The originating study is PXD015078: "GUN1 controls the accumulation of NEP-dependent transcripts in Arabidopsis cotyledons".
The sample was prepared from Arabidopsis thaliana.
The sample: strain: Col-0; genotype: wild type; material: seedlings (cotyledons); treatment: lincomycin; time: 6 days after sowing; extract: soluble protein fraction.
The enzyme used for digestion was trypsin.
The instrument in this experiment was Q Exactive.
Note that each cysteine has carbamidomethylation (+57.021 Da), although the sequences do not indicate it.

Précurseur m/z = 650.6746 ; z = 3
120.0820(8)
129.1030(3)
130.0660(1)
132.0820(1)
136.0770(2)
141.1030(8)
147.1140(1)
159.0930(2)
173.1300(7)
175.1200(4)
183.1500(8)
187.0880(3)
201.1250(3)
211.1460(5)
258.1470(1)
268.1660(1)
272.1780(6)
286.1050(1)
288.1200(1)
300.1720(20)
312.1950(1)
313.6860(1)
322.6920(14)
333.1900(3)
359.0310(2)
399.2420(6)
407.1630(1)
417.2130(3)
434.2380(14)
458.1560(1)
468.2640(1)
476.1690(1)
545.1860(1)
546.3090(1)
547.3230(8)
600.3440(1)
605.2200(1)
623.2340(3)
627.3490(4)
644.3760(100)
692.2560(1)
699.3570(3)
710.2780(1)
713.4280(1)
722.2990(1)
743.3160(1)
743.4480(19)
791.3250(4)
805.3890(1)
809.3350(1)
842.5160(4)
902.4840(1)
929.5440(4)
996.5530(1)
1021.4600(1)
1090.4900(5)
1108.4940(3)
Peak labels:
120.0820 → imm(F)
159.0930 → imm(W)
175.1200 → y1
183.1500 → internal PI-CO
211.1460 → internal PI
272.1780 → a2
300.1720 → b2
312.1950 → internal PIT
313.6860 → y6-H2O++
322.6920 → y6++
333.1900 → y3
399.2420 → b3
417.2130 → y4-NH3
434.2380 → y4
546.3090 → b4
547.3230 → y5
627.3490 → y6-NH3
644.3760 → y6
743.4480 → y7
805.3890 → b7
842.5160 → y8
929.5440 → y9
1021.4600 → b9
1090.4900 → b10-H2O
1108.4940 → b10
Assignment: IWVFSGDTDSVVPITGTR
Reliability: 99%
Calculated mass: 1948.9894 Da
Precursor error: +6.4 ppm
Intensity explained: 80%
Backbone bonds with an ion: 12 of 17
Precursor neutral mass: 1949.002 Da
Residues whose order the peaks leave open: I1-W2, S5-D7, T8-D9, G16-T17